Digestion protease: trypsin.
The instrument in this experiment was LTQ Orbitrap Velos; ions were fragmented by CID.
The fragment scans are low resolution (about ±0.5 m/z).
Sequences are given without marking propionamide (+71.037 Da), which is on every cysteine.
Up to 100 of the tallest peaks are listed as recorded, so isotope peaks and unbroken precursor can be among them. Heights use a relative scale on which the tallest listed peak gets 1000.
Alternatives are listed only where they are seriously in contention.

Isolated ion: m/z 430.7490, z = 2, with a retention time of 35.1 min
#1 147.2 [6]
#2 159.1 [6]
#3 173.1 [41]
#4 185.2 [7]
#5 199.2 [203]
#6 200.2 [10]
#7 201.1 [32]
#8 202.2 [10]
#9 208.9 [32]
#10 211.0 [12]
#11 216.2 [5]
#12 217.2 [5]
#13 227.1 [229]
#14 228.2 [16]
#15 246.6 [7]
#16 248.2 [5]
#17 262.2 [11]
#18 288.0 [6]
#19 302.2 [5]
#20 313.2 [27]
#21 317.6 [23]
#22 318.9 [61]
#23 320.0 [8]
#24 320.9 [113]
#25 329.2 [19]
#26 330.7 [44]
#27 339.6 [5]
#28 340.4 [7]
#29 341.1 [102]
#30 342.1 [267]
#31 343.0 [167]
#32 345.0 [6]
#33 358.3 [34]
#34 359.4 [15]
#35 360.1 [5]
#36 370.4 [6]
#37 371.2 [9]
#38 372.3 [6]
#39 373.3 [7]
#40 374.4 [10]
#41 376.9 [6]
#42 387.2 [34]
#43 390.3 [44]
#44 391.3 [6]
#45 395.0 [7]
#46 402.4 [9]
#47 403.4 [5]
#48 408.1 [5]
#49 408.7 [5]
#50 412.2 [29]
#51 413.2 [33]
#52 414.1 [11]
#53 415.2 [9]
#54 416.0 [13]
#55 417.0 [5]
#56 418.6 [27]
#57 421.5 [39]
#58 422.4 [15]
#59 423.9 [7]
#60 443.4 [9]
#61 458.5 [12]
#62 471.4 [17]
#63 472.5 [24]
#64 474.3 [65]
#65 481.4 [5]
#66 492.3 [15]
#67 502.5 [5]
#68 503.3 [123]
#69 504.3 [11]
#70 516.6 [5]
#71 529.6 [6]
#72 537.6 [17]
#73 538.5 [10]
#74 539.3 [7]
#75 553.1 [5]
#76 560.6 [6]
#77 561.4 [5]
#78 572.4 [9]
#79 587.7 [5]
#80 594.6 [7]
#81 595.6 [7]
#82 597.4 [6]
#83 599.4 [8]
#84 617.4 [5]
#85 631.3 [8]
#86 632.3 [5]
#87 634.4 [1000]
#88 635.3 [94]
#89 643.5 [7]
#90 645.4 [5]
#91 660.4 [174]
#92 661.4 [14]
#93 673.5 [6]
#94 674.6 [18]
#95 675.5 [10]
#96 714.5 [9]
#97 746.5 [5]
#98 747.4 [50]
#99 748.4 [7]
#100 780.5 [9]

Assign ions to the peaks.
- 634.4: y5
- 227.1: b2
- 199.2: a2
- 503.3: y4
- 635.3: y5 iso1
- 747.4: y6
- 390.3: y3
- 358.3: b3
- 504.3: y4 iso1
- 748.4: y6 iso1
- 391.3: y3 iso1

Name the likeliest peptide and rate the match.
LLMIQDK [99%]